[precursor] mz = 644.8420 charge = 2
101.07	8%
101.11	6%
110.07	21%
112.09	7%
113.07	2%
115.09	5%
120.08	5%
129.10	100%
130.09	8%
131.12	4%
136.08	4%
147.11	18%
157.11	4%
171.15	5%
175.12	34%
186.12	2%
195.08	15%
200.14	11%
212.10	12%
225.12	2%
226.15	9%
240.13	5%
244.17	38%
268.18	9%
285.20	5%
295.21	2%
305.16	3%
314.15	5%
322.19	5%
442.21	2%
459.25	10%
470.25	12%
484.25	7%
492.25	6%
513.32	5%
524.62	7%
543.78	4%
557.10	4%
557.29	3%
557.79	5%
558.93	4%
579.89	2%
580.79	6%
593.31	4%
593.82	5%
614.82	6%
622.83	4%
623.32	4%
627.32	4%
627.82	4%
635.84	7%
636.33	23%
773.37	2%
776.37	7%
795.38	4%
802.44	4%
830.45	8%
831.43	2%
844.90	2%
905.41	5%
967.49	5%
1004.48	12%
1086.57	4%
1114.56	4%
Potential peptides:
1) KRVETSEHFR | 99%
Molecular formula: C55H89N19O17
Error: +0.8 ppm
Matched intensity: 39%
Backbone bonds with an ion: 7 of 9
Taxon: Homo sapiens
Fragment annotation: 175.12 [y1], 322.19 [y2], 459.25 [y3], 776.37 [y6], 905.41 [y7], 1004.48 [y8], 580.79 [y9²⁺], 285.20 [b2], 513.32 [b4], 830.45 [b7], 967.49 [b8], 484.25 [b8²⁺], 1114.56 [b9], 557.79 [b9²⁺], 157.11 [y1-H2O], 305.16 [y2-NH3], 442.21 [y3-NH3], 268.18 [b2-NH3], 101.11 [a1], 802.44 [a7], 1086.57 [a9], 635.84 [precursor-H2O²⁺], 636.33 [precursor-NH3²⁺], 110.07 [imm(H)], 112.09 [imm(R-NH3)], 120.08 [imm(F)]

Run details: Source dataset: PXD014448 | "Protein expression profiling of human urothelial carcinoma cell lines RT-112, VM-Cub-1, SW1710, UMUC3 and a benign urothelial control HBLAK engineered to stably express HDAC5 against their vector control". Sample origin: Homo sapiens. Sample details: strain: UM-UC-3; material: cultured cells; genotype: empty vector control; health: urothelial carcinoma; medium: DMEM GlutaMAX with 10% fetal calf serum. The protein sample was treated with trypsin for digestion. The peptide ions were fragmented by HCD; the mass spectrometer was Q Exactive.